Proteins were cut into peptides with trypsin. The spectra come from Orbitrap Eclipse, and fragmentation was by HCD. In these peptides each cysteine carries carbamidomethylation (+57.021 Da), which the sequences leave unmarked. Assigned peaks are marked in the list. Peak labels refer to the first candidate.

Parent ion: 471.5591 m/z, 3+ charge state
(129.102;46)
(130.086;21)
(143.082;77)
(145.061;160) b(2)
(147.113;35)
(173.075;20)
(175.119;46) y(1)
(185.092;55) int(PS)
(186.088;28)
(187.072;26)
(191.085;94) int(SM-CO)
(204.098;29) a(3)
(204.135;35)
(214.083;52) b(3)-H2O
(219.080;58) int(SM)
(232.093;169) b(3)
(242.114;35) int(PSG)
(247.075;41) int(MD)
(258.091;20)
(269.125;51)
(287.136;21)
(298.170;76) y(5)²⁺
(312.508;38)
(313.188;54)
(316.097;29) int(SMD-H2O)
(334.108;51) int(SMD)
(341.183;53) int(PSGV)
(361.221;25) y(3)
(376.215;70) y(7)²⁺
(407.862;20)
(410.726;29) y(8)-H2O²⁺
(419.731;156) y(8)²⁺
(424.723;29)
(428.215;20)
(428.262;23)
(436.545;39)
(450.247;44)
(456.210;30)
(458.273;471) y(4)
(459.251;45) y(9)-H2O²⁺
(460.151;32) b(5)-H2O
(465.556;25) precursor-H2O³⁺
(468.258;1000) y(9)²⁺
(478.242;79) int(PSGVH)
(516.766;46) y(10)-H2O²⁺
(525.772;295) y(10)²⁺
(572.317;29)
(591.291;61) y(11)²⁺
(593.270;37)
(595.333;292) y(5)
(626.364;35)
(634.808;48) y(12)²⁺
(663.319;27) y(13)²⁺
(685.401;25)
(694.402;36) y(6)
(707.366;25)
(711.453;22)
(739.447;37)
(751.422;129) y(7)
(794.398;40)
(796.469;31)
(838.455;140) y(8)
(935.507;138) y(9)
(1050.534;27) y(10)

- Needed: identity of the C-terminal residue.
  R, arginine.

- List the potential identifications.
  1. SGSMDPSGVHPSVR (confidence 0.99)

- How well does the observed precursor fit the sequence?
  We calculate m/z 471.5577, so the error is +2.9 ppm.

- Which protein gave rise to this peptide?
  KH domain-containing, RNA-binding, signal transduction-associated protein 1 (Khdrbs1, G3H953), residues 18 to 31.

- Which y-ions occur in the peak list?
  y1, y3, y4, y5, y6, y7, y8, y9, y10, y11, y12 and y13.